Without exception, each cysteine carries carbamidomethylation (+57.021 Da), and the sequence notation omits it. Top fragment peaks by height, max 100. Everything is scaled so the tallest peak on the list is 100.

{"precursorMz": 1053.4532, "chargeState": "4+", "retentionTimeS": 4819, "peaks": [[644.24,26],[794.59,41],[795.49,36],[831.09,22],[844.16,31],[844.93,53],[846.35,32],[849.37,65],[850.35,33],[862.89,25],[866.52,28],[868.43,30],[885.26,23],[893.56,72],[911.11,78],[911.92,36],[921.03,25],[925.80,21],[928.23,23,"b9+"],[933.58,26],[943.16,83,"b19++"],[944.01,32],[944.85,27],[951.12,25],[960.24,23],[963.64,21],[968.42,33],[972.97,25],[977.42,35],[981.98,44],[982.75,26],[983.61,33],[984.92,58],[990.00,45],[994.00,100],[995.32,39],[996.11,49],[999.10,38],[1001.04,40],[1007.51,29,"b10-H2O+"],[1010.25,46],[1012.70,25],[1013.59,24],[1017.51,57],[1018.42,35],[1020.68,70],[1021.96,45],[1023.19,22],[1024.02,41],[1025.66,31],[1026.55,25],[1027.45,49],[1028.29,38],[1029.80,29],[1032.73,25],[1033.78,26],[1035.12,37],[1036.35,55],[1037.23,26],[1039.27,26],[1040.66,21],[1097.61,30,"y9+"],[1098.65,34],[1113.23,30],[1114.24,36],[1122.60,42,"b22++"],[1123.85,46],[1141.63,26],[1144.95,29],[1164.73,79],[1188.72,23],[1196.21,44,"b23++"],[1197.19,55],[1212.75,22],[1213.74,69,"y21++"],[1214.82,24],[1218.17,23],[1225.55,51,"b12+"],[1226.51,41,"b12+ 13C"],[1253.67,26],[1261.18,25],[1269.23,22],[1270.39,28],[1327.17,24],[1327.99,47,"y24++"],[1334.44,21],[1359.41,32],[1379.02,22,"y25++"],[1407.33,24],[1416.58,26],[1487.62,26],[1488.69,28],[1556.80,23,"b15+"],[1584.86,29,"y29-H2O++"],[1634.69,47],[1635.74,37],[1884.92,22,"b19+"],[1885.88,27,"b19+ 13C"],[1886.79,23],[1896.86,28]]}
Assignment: LGLGIDEDDPTVDDTSAAVTEEM(ox)PPLEGDDDTSRM(ox)EEVD (90%)
Precursor mass error: +2.4 ppm | Backbone bonds with an ion: 9 of 38 | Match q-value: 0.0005 | Protein: Heat shock protein HSP 90-alpha (Hsp90aa1, P07901)

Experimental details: Sample from Mus musculus. Recorded for this sample: material: aortic arch; genotype: Ldlr knockout; medium: high-fat diet; time: 15 weeks of treatment; treatment: control antisense oligonucleotide (ASO-CT). Protease for the digest: trypsin. The spectra come from Orbitrap Fusion Lumos, and fragmentation was by CID. MS2 resolution: low (0.5 m/z tolerance).